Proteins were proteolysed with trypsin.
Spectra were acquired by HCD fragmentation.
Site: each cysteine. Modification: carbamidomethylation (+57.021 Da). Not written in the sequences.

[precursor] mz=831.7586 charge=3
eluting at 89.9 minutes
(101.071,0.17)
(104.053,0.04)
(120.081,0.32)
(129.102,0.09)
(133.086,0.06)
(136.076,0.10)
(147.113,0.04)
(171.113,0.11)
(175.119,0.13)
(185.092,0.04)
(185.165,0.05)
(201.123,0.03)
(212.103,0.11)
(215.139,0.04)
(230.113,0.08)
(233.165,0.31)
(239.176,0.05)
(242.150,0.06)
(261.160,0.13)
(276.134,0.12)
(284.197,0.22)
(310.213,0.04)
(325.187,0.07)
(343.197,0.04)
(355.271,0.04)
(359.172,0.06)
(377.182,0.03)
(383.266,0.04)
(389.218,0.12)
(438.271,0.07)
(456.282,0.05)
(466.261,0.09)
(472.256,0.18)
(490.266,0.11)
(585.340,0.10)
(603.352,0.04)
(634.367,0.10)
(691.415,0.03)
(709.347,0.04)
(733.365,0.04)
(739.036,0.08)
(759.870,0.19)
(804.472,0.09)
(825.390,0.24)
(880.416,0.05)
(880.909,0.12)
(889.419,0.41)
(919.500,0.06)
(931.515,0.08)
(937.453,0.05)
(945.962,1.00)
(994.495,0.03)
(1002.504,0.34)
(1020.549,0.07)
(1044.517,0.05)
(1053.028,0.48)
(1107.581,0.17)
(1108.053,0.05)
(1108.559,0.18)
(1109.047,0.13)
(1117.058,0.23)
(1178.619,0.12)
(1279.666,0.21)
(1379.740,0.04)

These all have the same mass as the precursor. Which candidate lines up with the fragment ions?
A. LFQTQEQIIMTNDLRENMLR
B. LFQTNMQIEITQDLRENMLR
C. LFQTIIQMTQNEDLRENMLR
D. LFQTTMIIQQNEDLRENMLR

Answer: C
Series b and y, matched ions: 9 for A, 9 for B, 15 for C and 10 for D.

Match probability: 0.99
Assignments: 945.962: y15++, 1053.028: y17++, 889.419: y14++, 1002.504: y16++, 120.081: imm. F, 233.165: a2, 825.390: y13++, 1117.058: y18++, 759.870: y12++, 472.256: b4-H2O, 101.071: imm. Q, 261.160: b2, 175.119: y1, 880.909: y14-NH3++, 276.134: int FQ, 389.218: b3, 212.103: int QT-H2O, 490.266: b4, 585.340: b5-H2O, 466.261: y7++, 931.515: y7, 230.113: int QT, 325.187: int QTI-H2O, 359.172: int NML, 242.150: int IQ, 1108.053: y18-H2O++, 456.282: int QTII, 937.453: y15-NH3++, 1044.517: y17-NH3++, 880.416: y14-H2O++, 215.139: int TI, 603.352: b5, 343.197: int QTI, 104.053: imm. M, 709.347: y11++, 377.182: int FQT